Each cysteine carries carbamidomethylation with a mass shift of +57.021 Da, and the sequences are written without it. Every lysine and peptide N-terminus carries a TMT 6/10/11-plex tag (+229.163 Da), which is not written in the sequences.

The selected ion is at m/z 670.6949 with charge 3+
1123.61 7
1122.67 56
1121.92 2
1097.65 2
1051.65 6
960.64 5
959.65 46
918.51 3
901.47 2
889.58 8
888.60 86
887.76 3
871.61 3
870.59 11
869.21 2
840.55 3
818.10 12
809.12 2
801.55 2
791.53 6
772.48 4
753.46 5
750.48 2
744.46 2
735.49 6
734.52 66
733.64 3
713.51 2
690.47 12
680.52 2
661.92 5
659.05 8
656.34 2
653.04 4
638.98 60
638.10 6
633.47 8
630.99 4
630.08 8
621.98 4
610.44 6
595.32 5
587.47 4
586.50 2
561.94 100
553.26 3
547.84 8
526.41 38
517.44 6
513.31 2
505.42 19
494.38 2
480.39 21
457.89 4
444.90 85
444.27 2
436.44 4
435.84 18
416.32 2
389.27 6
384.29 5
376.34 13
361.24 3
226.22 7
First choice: NVSGFPQYPTGQEK - near certain, 99%
Monoisotopic mass: 2009.0624 Da | Error: +0.2 ppm | Bonds covered: 9 of 13 | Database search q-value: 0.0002 | Protein: Transcription factor 20 (TCF20, Q9UGU0) | Measured neutral mass: 2009.063 Da | Residues whose order the peaks leave open: N1-G4, P6-Q7
Fragment matches: 376.34 is y(1), 444.90 is y(6) 2+, 480.39 is b(7) 2+, 505.42 is y(2), 526.41 is y(7) 2+, 561.94 is b(8) 2+, 587.47 is b(4), 610.44 is b(9) 2+, 630.08 is y(9)-H2O 2+, 633.47 is y(3), 638.98 is y(9) 2+, 690.47 is y(4), 734.52 is b(5), 735.49 is b(5) isotope, 744.46 is b(12)-H2O 2+, 753.46 is b(12) 2+, 791.53 is y(5), 818.10 is b(13) 2+, 870.59 is y(6)-H2O, 888.60 is y(6), 889.58 is y(6) isotope, 959.65 is b(7), 960.64 is b(7) isotope, 1051.65 is y(7), 1122.67 is b(8), 1123.61 is b(8) isotope

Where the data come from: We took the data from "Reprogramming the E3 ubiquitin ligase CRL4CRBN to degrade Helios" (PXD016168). The sample was prepared from Homo sapiens. The sample: run type: fraction series; strain: Jurkat; material: cells; health: T-cell acute lymphoblastic leukemia cell line; time: 4 hours; tmt channels: vehicle (DMSO) x3, ALV1 1 µM, ALV2 1 µM; fraction: 15. The protease here was trypsin. Peptides were fragmented with CID and the spectra were recorded on Orbitrap Fusion Lumos. Fragment m/z values are accurate only to about 0.5.